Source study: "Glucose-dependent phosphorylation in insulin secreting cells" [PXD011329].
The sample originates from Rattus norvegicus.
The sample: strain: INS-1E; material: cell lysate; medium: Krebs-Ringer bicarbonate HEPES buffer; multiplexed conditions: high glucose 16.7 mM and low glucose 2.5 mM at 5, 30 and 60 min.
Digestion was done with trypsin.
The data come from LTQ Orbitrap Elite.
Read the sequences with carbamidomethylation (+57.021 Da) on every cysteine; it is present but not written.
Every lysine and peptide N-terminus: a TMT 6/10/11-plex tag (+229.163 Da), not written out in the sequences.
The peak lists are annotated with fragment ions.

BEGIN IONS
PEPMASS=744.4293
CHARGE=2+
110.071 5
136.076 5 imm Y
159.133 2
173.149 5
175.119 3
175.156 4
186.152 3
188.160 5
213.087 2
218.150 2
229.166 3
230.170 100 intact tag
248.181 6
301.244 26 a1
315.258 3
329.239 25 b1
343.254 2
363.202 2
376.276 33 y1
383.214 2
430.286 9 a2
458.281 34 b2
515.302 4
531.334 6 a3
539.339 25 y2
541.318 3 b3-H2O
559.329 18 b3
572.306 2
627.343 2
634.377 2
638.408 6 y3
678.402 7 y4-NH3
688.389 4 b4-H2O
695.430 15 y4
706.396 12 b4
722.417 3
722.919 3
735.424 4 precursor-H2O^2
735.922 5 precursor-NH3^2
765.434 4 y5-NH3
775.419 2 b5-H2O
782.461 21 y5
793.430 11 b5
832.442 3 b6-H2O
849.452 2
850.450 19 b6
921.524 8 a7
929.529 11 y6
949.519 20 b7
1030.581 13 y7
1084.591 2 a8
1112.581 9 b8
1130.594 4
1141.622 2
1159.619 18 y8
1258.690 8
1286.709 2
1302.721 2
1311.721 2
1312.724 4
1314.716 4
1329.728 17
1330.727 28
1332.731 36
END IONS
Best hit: VETFSGVYK
P(correct): 99%
Molecular formula: C64[13C]8H112N12[15N]2O19
Share of listed intensity explained: 73%
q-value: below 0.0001